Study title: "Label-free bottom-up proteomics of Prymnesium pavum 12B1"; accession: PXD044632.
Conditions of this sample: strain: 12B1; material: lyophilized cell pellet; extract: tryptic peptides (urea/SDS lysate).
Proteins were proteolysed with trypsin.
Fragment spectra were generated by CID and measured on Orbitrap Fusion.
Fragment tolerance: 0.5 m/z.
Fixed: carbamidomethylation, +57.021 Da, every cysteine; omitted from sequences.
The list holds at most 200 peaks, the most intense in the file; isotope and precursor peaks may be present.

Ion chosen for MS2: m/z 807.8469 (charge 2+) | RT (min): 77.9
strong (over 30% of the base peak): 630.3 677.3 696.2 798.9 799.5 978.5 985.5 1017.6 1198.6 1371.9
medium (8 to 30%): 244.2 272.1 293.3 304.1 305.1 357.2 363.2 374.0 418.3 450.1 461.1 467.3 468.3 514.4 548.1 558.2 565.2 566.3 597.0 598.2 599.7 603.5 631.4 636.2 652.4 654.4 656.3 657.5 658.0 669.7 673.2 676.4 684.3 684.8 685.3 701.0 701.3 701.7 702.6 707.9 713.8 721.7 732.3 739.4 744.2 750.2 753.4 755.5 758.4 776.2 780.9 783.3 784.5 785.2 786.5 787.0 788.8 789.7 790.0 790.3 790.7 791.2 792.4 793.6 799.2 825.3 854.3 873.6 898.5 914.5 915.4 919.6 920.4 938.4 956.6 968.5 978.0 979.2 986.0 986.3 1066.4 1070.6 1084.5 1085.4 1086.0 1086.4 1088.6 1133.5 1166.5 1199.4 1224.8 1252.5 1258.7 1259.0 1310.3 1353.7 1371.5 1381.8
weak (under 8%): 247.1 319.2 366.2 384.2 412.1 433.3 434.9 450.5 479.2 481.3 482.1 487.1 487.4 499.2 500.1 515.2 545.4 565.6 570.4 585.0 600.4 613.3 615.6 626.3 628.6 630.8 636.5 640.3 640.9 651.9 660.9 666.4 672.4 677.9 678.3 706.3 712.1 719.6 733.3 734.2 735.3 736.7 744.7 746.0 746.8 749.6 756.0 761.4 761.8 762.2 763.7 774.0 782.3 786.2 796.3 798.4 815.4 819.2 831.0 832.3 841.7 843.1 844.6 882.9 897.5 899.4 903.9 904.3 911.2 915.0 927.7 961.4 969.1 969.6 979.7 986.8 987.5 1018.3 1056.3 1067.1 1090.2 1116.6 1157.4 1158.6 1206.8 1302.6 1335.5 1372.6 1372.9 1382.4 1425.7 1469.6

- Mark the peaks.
  985.5 = y(9) | 798.9 = prec-H2O²⁺ | 630.3 = b(6) | 1198.6 = y(11) | 783.3 = y(7) | 914.5 = y(8) | 1084.5 = y(10) | 1199.4 = y(11) iso1 | 565.2 = y(5) | 701.3 = b(7) | 450.1 = y(4) | 244.2 = y(2)-H2O | 1252.5 = b(12) | 363.2 = y(3) | 1085.4 = y(10) iso1 | 656.3 = y(12)²⁺ | 684.8 = y(13)²⁺ | 1353.7 = b(13) | 304.1 = b(3) | 784.5 = y(7) iso1 | 613.3 = b(6)-NH3 | 961.4 = b(9)-H2O | 433.3 = y(4)-NH3 | 247.1 = b(2) | 815.4 = b(8)-NH3

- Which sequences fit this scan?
  DMGLNVAMM[+15.9949]ADSTSR
Est. probability: 0.95

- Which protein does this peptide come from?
  H(+)-transporting two-sector ATPase (AB1Y20_014614, A0AB34IDL3), residues 325 to 339.

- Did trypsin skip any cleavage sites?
  No missed sites.

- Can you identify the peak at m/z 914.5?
  m/z 914.5 is identified as y(8), representing the last 8 residues (MMADSTSR), charge 1+.